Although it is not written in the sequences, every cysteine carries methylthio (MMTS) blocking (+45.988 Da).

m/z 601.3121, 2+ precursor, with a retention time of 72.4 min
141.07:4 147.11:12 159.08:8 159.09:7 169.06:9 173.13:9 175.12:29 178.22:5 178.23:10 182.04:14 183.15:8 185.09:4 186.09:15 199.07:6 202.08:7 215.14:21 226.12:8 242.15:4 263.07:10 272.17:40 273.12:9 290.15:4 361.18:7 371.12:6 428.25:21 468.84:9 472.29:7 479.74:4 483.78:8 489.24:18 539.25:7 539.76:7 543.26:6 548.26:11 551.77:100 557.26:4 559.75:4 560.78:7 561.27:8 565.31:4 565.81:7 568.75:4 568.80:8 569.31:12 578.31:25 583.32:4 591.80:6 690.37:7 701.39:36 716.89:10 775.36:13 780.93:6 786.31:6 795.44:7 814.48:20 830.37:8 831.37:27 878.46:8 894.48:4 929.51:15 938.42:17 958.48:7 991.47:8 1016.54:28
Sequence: ANSN[+0.9840]LVLQADR, near certain
Modifications: deamidation on N4
Precursor mass error: -0.2 ppm
Bonds covered: 8 of 10
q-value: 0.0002
Source protein: U5 small nuclear ribonucleoprotein 200 kDa helicase (Snrnp200, Q6P4T2)
Protein positions: 15-25
Protein's organism: Mus musculus
Labelled peaks: b2-NH3+ 169.06, y1+ 175.12, b2+ 186.09, b3+ 273.12, y2+ 290.15, y3+ 361.18, b4-NH3+ 371.12, y4+ 489.24, y6+ 701.39, y7+ 814.48, b9-H2O+ 894.48, y8+ 929.51, y9+ 1016.54

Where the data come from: The sample derives from Mus musculus. Recorded for this sample: strain: TSGFP trophoblast stem cell line; material: trophoblast stem cells; genotype: Tbl1x-3xFlag overexpression; treatment: PD0325901; dose: 3 µM; extract: anti-FLAG co-immunoprecipitation of nuclear extract, on-bead digest; method: Orbitrap Fusion Lumos. Digestion: trypsin. Ions fragmented via HCD.